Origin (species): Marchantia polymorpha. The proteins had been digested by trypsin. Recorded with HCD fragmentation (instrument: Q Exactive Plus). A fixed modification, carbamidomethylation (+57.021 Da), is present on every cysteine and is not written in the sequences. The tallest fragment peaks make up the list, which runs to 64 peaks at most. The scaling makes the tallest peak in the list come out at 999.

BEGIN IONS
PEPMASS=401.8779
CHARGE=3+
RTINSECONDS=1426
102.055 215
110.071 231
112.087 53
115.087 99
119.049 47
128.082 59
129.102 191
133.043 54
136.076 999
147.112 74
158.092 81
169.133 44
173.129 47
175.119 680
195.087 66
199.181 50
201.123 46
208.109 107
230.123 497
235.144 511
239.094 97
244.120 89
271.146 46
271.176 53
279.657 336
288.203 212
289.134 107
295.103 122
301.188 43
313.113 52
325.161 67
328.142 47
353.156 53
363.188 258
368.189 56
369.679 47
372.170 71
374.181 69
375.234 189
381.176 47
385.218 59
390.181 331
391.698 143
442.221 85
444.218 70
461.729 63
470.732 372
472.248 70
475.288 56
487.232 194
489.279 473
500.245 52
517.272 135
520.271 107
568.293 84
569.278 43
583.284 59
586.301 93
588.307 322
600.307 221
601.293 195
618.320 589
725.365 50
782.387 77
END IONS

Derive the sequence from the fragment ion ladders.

In neutral form, the 3+ precursor at m/z 401.8779 has a mass of 1202.612 Da.

y ions, from the C-terminus, starting at water plus a proton (19.018):
y1 175.119: +156.101 = R
y2 288.203: +113.084 = L/I
y3 375.234: +87.031 = S
y4 489.279: +114.045 = N
y5 618.320: +129.041 = E
Gap between the last y ion and the whole peptide (MH+): 585.30 = a stretch of undetermined residues

b ions read from the N-terminal end; the starting point is a proton (1.007):
b2 289.134: +288.127 = tentatively C(+57.02) + K, order unknown
b3 390.181: +101.047 = T
b4 487.232: +97.051 = P
b5 586.301: +99.069 = V

Reading, N- to C-terminus: <gap 288.127>TPVENSLR (unresolved stretches are given as masses). Mass does not tell L from I, so L stands for either.

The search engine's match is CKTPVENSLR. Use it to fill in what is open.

- C(cam)K: calculated 288.126, observed 288.127
Its calculated mass is 1202.608 Da, and the precursor gives 1202.612.

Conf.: firm
Annotated peaks: 102.055 [immonium E]; 112.087 [immonium R-NH3]; 133.043 [a1]; 158.092 [y1-NH3]; 175.119 [y1]; 244.120 [b4 2+]; 271.176 [y2-NH3]; 288.203 [y2]; 289.134 [b2]; 372.170 [b3-H2O]; 375.234 [y3]; 390.181 [b3]; 472.248 [y4-NH3]; 487.232 [b4]; 489.279 [y4]; 568.293 [b5-H2O]; 569.278 [b5-NH3]; 586.301 [b5]; 600.307 [y5-H2O]; 601.293 [y5-NH3]; 618.320 [y5]
Apparently also in the isolation window: YVGTGHADLNR, charge 3, m/z 401.54; its peaks: 517.272 [y4]; 588.307 [y5]; 725.365 [y6]; 782.387 [y7]